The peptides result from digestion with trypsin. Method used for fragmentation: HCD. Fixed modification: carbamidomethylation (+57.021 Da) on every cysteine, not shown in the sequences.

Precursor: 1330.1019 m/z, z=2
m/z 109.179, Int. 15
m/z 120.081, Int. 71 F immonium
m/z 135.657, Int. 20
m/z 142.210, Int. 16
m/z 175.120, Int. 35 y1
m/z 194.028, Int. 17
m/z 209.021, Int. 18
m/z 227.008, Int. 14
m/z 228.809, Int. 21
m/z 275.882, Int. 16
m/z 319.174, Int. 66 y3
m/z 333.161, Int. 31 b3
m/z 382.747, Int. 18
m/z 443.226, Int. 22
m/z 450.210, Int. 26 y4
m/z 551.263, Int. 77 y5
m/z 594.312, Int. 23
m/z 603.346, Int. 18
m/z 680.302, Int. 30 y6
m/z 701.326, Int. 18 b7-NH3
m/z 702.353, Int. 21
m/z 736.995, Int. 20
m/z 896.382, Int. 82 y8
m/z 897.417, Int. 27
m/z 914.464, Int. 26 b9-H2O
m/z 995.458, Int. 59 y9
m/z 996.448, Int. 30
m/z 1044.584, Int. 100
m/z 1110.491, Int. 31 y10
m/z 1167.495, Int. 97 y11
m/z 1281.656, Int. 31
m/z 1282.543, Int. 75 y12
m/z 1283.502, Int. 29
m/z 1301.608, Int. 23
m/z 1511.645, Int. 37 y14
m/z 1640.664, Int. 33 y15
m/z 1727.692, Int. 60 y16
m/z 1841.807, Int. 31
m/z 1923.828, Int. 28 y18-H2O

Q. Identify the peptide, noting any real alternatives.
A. FQGASNLTLSETQN[Deamidated]GDVSEETMGSR
Confidence in the match: confident, 98%

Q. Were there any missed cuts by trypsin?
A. No.

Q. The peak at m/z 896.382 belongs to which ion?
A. The peak at m/z 896.382 is assigned to y8, which represents the last 8 residues (SEETMGSR), charge 1+.

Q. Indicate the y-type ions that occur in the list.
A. y1, y3, y4, y5, y6, y8, y9, y10, y11, y12, y14, y15 and y16.

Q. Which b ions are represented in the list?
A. b3.